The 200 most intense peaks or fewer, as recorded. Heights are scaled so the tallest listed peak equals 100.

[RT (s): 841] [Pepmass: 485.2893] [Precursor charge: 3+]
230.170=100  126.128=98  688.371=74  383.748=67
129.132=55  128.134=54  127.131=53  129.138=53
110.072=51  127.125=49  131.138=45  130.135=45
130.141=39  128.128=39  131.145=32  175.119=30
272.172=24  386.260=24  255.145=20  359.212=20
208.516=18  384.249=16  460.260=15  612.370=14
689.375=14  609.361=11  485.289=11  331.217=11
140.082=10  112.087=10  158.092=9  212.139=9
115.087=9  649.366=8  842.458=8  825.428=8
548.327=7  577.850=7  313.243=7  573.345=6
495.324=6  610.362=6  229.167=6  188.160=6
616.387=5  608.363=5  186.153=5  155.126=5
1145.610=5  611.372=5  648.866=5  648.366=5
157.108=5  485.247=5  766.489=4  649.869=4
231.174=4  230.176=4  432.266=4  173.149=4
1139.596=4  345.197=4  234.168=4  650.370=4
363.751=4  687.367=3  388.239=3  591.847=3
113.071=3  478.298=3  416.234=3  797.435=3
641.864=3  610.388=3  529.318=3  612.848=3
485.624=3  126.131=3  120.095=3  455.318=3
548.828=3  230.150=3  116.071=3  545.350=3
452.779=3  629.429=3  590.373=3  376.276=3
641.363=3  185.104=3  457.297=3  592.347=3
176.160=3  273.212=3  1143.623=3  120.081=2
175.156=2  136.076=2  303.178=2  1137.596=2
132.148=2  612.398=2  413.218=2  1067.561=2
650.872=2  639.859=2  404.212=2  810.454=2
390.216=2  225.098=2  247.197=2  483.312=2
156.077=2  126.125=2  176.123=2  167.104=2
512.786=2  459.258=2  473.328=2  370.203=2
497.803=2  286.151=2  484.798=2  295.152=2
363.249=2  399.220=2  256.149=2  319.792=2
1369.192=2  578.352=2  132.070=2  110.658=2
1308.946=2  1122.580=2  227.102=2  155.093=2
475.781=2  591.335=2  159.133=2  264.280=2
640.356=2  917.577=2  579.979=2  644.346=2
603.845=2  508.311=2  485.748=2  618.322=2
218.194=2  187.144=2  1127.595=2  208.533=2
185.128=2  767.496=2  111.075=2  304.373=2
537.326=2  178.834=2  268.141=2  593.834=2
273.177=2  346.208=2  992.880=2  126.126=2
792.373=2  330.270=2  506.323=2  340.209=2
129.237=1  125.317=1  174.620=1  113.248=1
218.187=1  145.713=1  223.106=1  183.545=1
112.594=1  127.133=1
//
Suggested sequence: [TMT6plex]-ETLDHK[TMT6plex]PR
ID confidence: confident
Other possibilities: n/a
PTMs: a TMT 6/10/11-plex tag on the N-terminus and a TMT 6/10/11-plex tag on K6
Elemental formula: C58[13C]8H110N16[15N]2O18
Calculated monoisotopic mass: 1452.8455 Da
Mass error: +0.4 ppm
Explained intensity: 73%
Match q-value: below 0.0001
Protein's organism: Homo sapiens
Neutral mass: 1452.846 Da
Order not fixed by the main ion series: none
Ions assigned: 110.072 H immonium; 111.075 H immonium 13C; 112.087 R-NH3 immonium; 126.125 tag reporter; 126.126 tag reporter; 126.128 tag reporter; 126.131 tag reporter; 127.125 tag reporter; 127.131 tag reporter; 127.133 tag reporter; 128.128 tag reporter; 128.134 tag reporter; 129.132 tag reporter; 129.138 tag reporter; 130.135 tag reporter; 130.141 tag reporter; 131.138 tag reporter; 131.145 tag reporter; 132.148 tag reporter 13C; 157.108 y1-H2O; 158.092 y1-NH3; 175.119 y1; 176.123 y1 13C; 230.170 intact tag; 231.174 intact tag 13C; 255.145 y2-NH3; 256.149 y2-NH3 13C; 272.172 y2; 273.177 y2 13C; 331.217 a1; 359.212 b1; 383.748 y4^2; 384.249 y4^2 13C; 404.212 b5-H2O^2; 413.218 b5^2; 432.266 a2; 455.318 internal-K[TMT6plex]P; 460.260 b2; 485.289 precursor^3; 485.624 precursor^3 13C; 495.324 internal-HK[TMT6plex]; 497.803 y6^2; 545.350 a3; 548.327 y7^2; 548.828 y7^2 13C; 573.345 b3; 591.847 b6^2; 592.347 b6^2 13C; 612.398 y3-NH3; 629.429 y3; 688.371 b4; 689.375 b4 13C; 766.489 y4; 767.496 y4 13C; 797.435 a5; 825.428 b5

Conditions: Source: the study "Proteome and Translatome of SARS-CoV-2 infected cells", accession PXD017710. The biological material was derived from Homo sapiens. The peptides come from proteins digested with trypsin. Fragmentation was carried out by HCD, with Q Exactive HF as the instrument.